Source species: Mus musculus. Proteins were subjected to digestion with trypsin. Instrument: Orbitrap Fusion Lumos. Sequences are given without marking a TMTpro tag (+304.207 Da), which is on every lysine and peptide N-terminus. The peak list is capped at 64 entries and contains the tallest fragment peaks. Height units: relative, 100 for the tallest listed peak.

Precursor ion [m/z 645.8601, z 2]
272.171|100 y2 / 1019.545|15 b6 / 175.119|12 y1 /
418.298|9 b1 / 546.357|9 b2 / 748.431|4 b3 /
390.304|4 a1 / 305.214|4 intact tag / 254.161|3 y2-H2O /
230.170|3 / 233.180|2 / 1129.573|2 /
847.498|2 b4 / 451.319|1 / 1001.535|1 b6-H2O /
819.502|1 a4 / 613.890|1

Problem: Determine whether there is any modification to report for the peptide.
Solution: Yes, the peptide bears oxidation on W3.

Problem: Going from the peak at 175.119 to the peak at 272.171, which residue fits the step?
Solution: gap=97.052; residue=proline (P); residue mass=97.053

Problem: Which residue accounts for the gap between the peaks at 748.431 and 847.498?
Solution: The distance between the peaks is 99.067, which fits the residue mass of valine (V), 99.068.

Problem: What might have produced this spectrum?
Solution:
1) IQW(ox)VGDPR | 0.90

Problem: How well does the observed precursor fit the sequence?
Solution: The deviation from the calculated m/z of 645.8599 is +0.3 ppm.

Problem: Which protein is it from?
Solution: Myelin protein P0 (Mpz, P27573), residues 99 to 106.

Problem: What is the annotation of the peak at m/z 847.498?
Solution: Peak m/z 847.498 -> b4: the first 4 residues (IQWV), charge 1+.